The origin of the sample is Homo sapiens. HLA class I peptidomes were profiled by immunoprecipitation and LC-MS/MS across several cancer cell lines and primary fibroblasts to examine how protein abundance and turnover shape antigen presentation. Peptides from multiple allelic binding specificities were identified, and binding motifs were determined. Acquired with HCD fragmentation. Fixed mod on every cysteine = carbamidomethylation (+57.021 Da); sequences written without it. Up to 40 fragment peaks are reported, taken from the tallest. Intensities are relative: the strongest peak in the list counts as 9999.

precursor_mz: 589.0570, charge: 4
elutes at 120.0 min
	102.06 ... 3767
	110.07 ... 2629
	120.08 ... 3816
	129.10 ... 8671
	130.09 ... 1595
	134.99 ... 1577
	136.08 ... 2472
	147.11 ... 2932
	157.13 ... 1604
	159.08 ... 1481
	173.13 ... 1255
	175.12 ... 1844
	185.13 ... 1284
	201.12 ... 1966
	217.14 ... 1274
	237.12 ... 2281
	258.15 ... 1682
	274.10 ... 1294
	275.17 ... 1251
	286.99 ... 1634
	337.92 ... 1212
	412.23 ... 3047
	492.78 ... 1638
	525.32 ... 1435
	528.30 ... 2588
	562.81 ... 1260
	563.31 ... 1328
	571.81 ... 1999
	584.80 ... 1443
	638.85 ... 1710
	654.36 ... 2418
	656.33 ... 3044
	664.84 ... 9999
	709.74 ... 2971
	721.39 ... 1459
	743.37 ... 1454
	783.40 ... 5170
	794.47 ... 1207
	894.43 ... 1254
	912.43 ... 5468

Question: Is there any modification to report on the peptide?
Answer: No.

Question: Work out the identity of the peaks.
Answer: 147.11 y1 +K; 275.17 y2 +Q; 412.23 y3 +H; 525.32 y4 +I; 654.36 y5 +E; 783.40 y6 +E; 492.78 b9^2+; 528.30 b10^2+ +A; 571.81 b11^2+ +S; 664.84 b13^2+ +AD; 721.39 b14^2+ +L; 129.10 y1-H2O; 130.09 y1-NH3; 258.15 y2-NH3; 894.43 y7-H2O; 562.81 b11-H2O^2+; 656.33 b13-NH3^2+; 584.80 prec-NH3^4+; 157.13 LA-CO internal; 159.08 SA internal; 185.13 LA internal; 274.10 SAD internal; 102.06 immonium E; 110.07 immonium H; 563.31 b11-H2O^2+ 13C

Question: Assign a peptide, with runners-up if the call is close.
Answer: KLADRESALASADLEEEIHQK
Estimated confidence: 99%

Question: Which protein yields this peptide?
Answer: RNA-binding protein 34 (RBM34, P42696), residues 118 to 138.

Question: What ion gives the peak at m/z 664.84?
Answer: The identity of the m/z 664.84 peak is b13^2+: the first 13 residues (KLADRESALASAD), charge 2+.

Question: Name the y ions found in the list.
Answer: y1, y2, y3, y4, y5 and y6.